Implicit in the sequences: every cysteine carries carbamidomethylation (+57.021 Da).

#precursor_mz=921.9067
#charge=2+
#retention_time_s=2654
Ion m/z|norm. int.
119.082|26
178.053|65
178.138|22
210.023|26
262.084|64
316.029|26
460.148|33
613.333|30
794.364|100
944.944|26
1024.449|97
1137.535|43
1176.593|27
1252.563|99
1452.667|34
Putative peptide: TCESIDLTEPETEYR - very likely
Mods: only the fixed ones; Chemical formula: C76H119N19O32S; Monoisotopic mass: 1841.7989 Da; Backbone bonds with an ion: 6 of 14; Stretches of unproven order: T1-C2, S4-I5, T8-E9, P10-R15
Labelled peaks: 262.084 b2; 460.148 b4-18; 794.364 y6; 1024.449 y8; 1137.535 y9; 1252.563 y10; 1452.667 y12

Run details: Cleavage enzyme: trypsin. Fragment spectra were generated by HCD and measured on Q Exactive.